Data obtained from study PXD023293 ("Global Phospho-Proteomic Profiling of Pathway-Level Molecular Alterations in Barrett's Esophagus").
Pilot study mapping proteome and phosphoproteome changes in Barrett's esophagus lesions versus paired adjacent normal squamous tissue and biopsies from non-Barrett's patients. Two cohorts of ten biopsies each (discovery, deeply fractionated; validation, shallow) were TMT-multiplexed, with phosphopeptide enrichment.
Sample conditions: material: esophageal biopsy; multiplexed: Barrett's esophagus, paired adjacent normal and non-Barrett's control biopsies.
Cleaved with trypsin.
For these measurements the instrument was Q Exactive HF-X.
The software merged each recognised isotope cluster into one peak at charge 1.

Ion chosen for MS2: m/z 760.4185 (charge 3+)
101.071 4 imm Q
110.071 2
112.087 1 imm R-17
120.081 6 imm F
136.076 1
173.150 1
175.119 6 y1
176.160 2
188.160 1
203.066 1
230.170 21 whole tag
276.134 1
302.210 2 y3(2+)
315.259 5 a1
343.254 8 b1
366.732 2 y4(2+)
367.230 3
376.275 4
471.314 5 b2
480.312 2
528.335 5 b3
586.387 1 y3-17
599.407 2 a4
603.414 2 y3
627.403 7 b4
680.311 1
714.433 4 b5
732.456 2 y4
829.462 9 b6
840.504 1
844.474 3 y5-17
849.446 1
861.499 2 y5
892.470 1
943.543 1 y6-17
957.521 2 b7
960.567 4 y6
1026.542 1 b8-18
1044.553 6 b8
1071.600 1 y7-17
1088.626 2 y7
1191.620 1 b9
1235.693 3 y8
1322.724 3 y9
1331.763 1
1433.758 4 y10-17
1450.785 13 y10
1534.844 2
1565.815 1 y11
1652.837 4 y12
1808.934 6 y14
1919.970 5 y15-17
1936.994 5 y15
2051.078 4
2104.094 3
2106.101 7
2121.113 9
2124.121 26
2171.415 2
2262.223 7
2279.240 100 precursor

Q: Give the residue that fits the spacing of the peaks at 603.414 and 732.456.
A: The gap comes to 129.042. The residue that fits is glutamate (E), residue mass 129.043.

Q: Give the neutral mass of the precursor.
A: The value is 2278.234 Da, the product of (m/z − 1.00728) and 3.

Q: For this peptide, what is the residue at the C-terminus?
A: Arginine, i.e. R.

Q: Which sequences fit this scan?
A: [TMT6plex]-LQGVSDQSFQVEEAK[TMT6plex]R, probability 99%

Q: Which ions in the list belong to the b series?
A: b1, b2, b3, b4, b5, b6, b7, b8 and b9.